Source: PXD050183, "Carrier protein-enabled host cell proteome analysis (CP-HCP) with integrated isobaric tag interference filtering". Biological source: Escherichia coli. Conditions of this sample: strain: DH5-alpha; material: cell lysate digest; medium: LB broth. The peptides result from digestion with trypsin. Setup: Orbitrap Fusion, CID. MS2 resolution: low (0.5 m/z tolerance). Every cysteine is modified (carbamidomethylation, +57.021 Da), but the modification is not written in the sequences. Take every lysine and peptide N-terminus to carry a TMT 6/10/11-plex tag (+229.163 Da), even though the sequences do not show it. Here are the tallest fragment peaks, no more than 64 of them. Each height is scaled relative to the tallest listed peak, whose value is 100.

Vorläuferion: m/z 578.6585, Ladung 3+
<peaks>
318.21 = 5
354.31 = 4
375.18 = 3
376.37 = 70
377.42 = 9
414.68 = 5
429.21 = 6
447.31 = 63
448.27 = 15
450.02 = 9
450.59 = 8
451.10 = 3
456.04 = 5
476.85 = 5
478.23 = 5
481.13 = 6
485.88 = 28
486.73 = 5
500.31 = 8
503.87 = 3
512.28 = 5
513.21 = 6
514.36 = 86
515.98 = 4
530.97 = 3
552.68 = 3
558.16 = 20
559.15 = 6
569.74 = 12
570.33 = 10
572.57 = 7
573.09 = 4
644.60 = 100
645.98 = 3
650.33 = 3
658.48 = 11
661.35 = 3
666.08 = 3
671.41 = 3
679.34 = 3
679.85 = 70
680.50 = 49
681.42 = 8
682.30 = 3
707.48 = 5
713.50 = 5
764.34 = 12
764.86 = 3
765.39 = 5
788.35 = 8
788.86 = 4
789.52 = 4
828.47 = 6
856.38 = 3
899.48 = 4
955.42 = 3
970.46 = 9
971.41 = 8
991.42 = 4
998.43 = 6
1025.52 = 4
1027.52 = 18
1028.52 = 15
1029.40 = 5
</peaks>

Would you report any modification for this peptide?
The answer is no.

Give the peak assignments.
644.60: b11^2, 514.36: b9^2, 679.85: b12^2, 376.37: y1, 447.31: y2, 485.88: b8^2, 1027.52: b9, 448.27: y2 M+1, 1028.52: b9 M+1, 764.34: y5, 970.46: b8, 377.42: y1 M+1, 450.02: b7^2, 828.47: b6, 707.48: y4, 414.68: b6^2, 713.50: b5, 899.48: b7

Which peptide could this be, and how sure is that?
{"AELGLDAAGMEAK": "very high, 99%"}

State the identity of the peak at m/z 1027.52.
The ion b9 accounts for m/z 1027.52: the first 9 residues (AELGLDAAG), charge 1+.